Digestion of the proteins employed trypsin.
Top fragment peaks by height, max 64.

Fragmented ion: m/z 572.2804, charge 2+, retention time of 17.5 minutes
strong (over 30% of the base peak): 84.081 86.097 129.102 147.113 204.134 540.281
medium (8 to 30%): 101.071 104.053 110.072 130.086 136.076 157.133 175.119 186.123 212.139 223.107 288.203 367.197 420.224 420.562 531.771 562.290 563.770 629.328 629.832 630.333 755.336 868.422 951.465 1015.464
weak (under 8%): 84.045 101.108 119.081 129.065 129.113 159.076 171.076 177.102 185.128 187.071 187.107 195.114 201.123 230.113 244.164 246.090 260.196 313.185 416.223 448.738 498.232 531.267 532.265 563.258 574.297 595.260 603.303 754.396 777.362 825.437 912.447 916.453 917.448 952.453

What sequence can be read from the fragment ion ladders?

The precursor's neutral mass is 1142.546 Da, given m/z 572.2804 and charge 2+.

y-ion ladder, read starting at the C-terminus, from H2O plus a proton (19.018):
y1 147.113: +128.095 = K
y2 204.134: +57.021 = G
y3 367.197: +163.063 = Y
y4 498.232: +131.035 = M
y6 755.336: +257.104 = possibly A + W, or E + Q
y7 868.422: +113.086 = L/I
y8 1015.464: +147.042 = M(+15.99)
Step from the last y ion to MH+: 128.09 = K

So far the sequence reads KM[Oxidation]L{257.104}MYGK, with masses in place of the unread parts. L stands for leucine or isoleucine, which have the same mass.

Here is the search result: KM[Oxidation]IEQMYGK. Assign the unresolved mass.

The gap of 257.104 is EQ, calculated 257.101.
Peptide mass: 1142.546 Da (calculated).

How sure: secure, 99%
Fragment ions: 84.045 [imm E-18]; 84.081 [imm K-17]; 86.097 [imm L/I]; 101.071 [imm Q]; 101.108 [a1]; 104.053 [imm M]; 129.102 [y1-18]; 130.086 [y1-17]; 136.076 [imm Y]; 147.113 [y1]; 186.123 [y2-18]; 187.107 [y2-17]; 204.134 [y2]; 212.139 [b2-64]; 367.197 [y3]; 498.232 [y4]; 540.281 [parent-64(2+)]; 563.770 [parent-17(2+)]; 755.336 [y6]; 777.362 [b6]; 868.422 [y7]; 951.465 [y8-64]; 1015.464 [y8]